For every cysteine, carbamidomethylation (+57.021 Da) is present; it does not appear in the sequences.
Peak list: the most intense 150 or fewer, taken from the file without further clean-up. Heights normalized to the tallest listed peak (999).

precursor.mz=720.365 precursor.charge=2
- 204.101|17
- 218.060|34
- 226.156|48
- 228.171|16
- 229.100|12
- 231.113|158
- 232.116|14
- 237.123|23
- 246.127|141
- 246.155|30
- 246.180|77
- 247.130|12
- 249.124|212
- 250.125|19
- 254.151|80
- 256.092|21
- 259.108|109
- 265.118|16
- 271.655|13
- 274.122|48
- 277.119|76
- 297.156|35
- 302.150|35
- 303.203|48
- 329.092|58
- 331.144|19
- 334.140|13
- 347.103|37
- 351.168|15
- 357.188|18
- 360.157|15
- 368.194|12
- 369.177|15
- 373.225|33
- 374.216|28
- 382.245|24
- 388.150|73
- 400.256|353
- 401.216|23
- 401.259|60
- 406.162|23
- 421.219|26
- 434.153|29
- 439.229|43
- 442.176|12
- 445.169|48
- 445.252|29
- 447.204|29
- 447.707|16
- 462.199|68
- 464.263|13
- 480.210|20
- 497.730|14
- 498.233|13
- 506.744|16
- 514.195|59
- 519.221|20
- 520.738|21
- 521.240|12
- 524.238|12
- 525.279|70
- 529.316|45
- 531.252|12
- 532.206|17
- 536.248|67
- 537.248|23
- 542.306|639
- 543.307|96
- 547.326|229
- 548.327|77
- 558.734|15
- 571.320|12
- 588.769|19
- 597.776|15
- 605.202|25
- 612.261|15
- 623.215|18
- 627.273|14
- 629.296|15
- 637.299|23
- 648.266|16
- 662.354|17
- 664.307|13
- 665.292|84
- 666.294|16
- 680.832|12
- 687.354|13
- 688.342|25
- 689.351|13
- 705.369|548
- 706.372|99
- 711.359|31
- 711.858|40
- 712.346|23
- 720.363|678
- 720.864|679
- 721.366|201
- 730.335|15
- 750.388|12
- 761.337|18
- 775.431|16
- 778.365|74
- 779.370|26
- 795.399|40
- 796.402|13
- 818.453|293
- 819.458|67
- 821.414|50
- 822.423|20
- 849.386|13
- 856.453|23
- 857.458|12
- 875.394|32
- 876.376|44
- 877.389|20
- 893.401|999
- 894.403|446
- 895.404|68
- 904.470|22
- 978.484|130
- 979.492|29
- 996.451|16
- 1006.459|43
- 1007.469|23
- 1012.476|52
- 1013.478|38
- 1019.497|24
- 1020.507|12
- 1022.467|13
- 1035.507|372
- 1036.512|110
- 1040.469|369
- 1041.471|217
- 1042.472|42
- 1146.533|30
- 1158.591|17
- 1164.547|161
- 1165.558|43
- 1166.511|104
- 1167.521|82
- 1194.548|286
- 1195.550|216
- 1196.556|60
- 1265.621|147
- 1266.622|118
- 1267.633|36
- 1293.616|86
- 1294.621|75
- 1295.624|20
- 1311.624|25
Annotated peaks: y2 +VK = 246.180 | y3 +G = 303.203 | y4 +P = 400.256 | y5 +F = 547.326 | y6 +D = 662.354 | y7 +L = 775.431 | y8 +E = 904.470 | y9 +D = 1019.497 | b2 +YT = 265.118 | b3 +R = 421.219 | b4 +D = 536.248 | b5 +E = 665.292 | b6 +L = 778.365 | b7 +D = 893.401 | b7++ = 447.204 | b8 +F = 1040.469 | b8++ = 520.738 | b10 +PG = 1194.548 | b10++ = 597.776 | b11 +V = 1293.616 | y2-H2O = 228.171 | y4-H2O = 382.245 | y10-NH3 = 1158.591 | b4-NH3 = 519.221 | b5-NH3 = 648.266 | b6-NH3 = 761.337 | b7-H2O = 875.394 | b7-NH3 = 876.376 | b8-H2O = 1022.467 | b10-H2O++ = 588.769 | a2 = 237.123 | a5 = 637.299 | a8 = 1012.476 | a11 = 1265.621 | parent-H2O++ = 711.359 | parent-NH3++ = 711.858 | parent++ = 720.363 | internal PGV = 254.151 | internal FPG = 302.150 | internal DFP = 360.157 | internal FPGV = 401.216 | y4 isotope = 401.259 | b7++ isotope = 447.707 | b8++ isotope = 521.240 | b4 isotope = 537.248 | y5 isotope = 548.327 | b5 isotope = 666.294 | parent++ isotope = 720.864 | parent++ 2nd isotope = 721.366 | b6 isotope = 779.370 | b7 isotope = 894.403 | b7 2nd isotope = 895.404 | a8 isotope = 1013.478 | y9 isotope = 1020.507 | b8 isotope = 1041.471 | b8 2nd isotope = 1042.472 | b10 isotope = 1195.550 | b10 2nd isotope = 1196.556 | a11 isotope = 1266.622 | a11 2nd isotope = 1267.633 | b11 isotope = 1294.621 | b11 2nd isotope = 1295.624
Candidates, best first: {"YTRDELDFPGVK": "99%"}
Modifications: none
Elemental formula: C65H98N16O21
Cleavages seen: 10 of 11
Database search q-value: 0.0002
Source protein: Basic juvenile hormone-suppressible protein 1 (LOC113509921, A0A6J1WF64)
Taxon: Galleria mellonella
Measured neutral mass: 1438.715 Da

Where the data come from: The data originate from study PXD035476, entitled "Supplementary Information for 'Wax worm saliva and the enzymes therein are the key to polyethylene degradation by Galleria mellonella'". Source organism: Galleria mellonella. Sample details: material: saliva; time: larva; medium: beeswax. Proteolysis: trypsin. Acquired on Q Exactive HF.